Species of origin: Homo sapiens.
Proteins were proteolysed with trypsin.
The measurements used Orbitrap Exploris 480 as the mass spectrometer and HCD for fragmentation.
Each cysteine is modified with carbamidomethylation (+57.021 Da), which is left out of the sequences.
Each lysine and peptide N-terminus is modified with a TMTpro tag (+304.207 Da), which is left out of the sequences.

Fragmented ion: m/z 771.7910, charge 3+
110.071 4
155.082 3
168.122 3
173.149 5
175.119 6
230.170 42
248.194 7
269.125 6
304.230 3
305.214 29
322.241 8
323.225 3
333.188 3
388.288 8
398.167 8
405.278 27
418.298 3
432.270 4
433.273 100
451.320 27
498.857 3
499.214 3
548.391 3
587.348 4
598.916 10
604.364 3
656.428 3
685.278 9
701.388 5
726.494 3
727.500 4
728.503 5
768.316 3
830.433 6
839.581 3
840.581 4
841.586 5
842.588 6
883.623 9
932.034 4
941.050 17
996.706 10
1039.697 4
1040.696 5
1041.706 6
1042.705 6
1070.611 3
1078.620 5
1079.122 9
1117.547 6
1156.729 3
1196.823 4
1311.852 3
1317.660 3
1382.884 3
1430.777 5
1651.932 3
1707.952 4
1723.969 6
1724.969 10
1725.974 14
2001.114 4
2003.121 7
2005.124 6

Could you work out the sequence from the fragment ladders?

Taking the precursor at m/z 771.7910 with its charge of 3+, we get a neutral mass of 2312.351 Da.

For the y series, read from the C-terminus and start from water plus a proton (19.018):
y1 451.320: +432.302 = K(+304.21)
y2 883.623: +432.303 = K(+304.21)
y3 996.706: +113.083 = L/I
y5 1196.823: +200.117 = a gap (could be L/I + S, or T + V, in either order)
y6 1311.852: +115.029 = D
y7 1382.884: +71.032 = A
Step from the final y ion to the whole peptide (MH+): 930.47 = a gap, left open

The b series goes from the N-terminus, and its starting value is a proton (1.007):
b1 433.273: +432.266 = Q with the terminal +304.21
b3 587.348: +154.075 = a gap (could be G + P, in either order)
b4 701.388: +114.040 = N
b5 830.433: +129.045 = E
b ion 1117.547: +287.114 = a gap (could be T + W, in either order)
b ion 1317.660: +200.113 = a gap (could be L/I + S, or T + V, in either order)
Last b -> MH+ - H2O (whole peptide): 977.69 = a gap, left open

From b 830.433, y 1382.884 and the neutral mass: 101.05 = T

From these steps alone: Q{154.075}NETAD{200.113}LKK. L = Leu or Ile.

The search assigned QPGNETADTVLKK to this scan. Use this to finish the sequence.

The gap of 154.075 is PG, calculated 154.074.
The gap of 200.113 is TV, calculated 200.116.
Peptide mass: 2312.352 Da (calculated).

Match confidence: very strong, 99%
Assigned peaks:
int(PG)	155.082
int(PGN)	269.125
tag ion	305.214
int(PGNE)	398.167
a1	405.278
b1	433.273
y1	451.320
y3^2+	498.857
int(PGNET)	499.214
y4^2+	548.391
b3	587.348
y5^2+	598.916
y6^2+	656.428
b4	701.388
b5	830.433
y2	883.623
b12^2+	932.034
y12^2+	941.050
y3	996.706
b8	1117.547
y5	1196.823
y6	1311.852
b10	1317.660
y7	1382.884